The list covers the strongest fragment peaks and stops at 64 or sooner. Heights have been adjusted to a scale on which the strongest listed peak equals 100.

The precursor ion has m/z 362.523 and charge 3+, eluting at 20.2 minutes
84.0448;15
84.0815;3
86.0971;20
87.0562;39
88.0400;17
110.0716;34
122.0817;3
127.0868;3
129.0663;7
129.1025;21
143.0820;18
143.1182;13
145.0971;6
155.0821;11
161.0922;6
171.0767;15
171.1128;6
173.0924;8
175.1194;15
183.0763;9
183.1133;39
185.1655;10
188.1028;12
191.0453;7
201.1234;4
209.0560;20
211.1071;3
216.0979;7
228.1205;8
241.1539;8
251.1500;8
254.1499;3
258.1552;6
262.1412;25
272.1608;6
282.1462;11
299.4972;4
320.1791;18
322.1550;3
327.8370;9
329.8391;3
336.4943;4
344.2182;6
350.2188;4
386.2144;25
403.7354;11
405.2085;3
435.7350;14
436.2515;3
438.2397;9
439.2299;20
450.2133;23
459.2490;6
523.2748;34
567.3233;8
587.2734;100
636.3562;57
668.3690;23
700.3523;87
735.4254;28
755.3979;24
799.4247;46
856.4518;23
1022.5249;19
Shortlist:
1. NTAVLHQM(ox)R (confidence 0.99)
Mods: oxidation on M8
Chemical formula: C44H76N16O14S
Share of listed intensity explained: 60%
Cleavages seen: 7 of 8
From protein: Carbohydrate sulfotransferase 11 (CHST11, Q9NPF2)
Location: 73-81
Organism: Homo sapiens
Measured neutral mass: 1084.547 Da
What each peak is: y4 587.2734; y5 700.3523; y5-CH4SO 636.3562; y6 799.4247; a1 87.0562; immonium H 110.0716; y4-CH4SO 523.2748; y6-CH4SO 735.4254; y3-CH4SO 386.2144; y3 450.2133; immonium L/I 86.0971; y1 175.1194; immonium Q-NH3 84.0448; y7^2+ 435.7350; int(AV-CO) 143.1182; a2 188.1028; y7-CH4SO^2+ 403.7354; int(TA-H2O) 155.0821; int(LH) 251.1500; int(TA) 173.0924; b2 216.0979; int(AV) 171.1128; int(TAV) 272.1608; y2-CH4SO 258.1552; int(TA-CO) 145.0971; int(VLH) 350.2188; y2 322.1550; int(TAV-H2O) 254.1499

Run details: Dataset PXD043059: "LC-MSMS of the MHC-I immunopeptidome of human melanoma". The specimen is from Homo sapiens. Conditions of this sample: extract: MHC class I immunoprecipitated peptides. Take into account that no protease digestion was applied to these peptides. Instrument used: orbitrap.